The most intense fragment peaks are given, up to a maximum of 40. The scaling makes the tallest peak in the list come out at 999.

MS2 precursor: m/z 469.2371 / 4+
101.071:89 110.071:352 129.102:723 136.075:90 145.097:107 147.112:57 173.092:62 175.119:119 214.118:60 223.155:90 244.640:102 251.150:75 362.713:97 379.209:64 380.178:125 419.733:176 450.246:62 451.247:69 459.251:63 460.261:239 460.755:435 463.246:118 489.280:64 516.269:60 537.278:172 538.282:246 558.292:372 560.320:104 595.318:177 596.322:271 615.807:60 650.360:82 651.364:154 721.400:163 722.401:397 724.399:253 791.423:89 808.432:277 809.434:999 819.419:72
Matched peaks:
y1 +K: 147.112
y9 2+: 558.292
y10 2+ +D: 615.807
b2 +HL: 251.150
b4 +AG: 379.209
b5 +H: 516.269
b7 2+ +QD: 380.178
y1-H2O: 129.102
a2: 223.155
imm Q: 101.071
imm H: 110.071
Putative IDs:
#1 HLAGHQDPWRIQGC[Propionamide]GK	less likely
Precursor neutral mass: 1872.919 Da

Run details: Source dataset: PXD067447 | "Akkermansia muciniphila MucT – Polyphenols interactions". organism=Akkermansia muciniphila ATCC BAA-835. The enzyme used for digestion was trypsin. How were the spectra acquired? On Orbitrap Exploris 480, using HCD.